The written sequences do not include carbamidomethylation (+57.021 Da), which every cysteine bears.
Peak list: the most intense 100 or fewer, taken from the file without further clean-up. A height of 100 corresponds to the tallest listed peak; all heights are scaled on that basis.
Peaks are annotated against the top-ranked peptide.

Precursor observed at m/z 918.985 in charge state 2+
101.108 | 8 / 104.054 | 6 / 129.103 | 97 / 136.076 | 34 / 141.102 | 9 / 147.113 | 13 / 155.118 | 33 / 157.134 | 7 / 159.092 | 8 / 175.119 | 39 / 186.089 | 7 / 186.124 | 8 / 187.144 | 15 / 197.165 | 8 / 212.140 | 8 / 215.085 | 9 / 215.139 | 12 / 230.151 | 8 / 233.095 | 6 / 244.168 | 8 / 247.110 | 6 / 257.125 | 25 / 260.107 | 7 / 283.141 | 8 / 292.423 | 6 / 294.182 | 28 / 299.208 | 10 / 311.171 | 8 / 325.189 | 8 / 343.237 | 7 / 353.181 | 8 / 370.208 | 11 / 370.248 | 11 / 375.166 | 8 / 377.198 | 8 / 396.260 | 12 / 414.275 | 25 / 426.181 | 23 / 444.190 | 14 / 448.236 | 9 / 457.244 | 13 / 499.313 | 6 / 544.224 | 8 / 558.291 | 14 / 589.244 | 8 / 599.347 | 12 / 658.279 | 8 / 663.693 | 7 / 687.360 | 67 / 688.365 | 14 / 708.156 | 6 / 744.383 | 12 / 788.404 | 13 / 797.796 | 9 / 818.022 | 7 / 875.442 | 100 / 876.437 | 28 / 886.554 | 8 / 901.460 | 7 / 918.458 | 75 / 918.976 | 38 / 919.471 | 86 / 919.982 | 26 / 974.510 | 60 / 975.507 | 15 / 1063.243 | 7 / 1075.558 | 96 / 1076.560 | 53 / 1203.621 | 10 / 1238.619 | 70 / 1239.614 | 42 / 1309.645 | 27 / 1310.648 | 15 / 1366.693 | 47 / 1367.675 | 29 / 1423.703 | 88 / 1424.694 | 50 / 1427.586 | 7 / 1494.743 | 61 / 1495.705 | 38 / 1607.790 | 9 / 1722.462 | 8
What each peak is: 175.12: y1 +R, 377.20: y3 +AM, 448.24: y4 +A, 687.36: y7 +PAA, 788.40: y8 +T, 875.44: y9 +S, 974.51: y10 +V, 1075.56: y11 +T, 1238.62: y12 +Y, 1309.65: y13 +A, 1366.69: y14 +G, 1423.70: y15 +G, 1494.74: y16 +A, 230.15: b2 +KT, 343.24: b3 +L, 414.28: b4 +A, 599.35: b7 +GGA, 212.14: b2-H2O, 396.26: b4-H2O, 101.11: a1, 186.09: int(AGG), 187.14: int(TL-CO), 215.14: int(TL), 257.13: int(AGGA), 311.17: int(PAAA), 104.05: imm(M), 136.08: imm(Y), 688.37: y7 M+1, 975.51: y10 M+1, 1076.56: y11 M+1, 1239.61: y12 M+1, 1310.65: y13 M+1, 1424.69: y15 M+1
Proposed sequence: KTLAGGAYTVSTPAAAAMR
Confidence in the match: 99%
Alternatives: nothing close
Mods: none
Theoretical neutral mass: 1835.9564 Da
Explained intensity: 56%
Bond coverage: 14 of 18
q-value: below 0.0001
From protein: 60S ribosomal protein L43 (NCU07562, Q7S1Z1)
Organism: Neurospora crassa
Observed mass: 1835.955 Da

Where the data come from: The sample was taken from Neurospora crassa. Sample details: strain: FGSC 2489; genotype: wild type; medium: Vogel's salts, pre-grown on 2% sucrose; treatment: D-xylose; dose: 2 mM; time: 2 minute. Proteins were proteolysed with trypsin. The mass spectrometer used for acquisition was Q Exactive.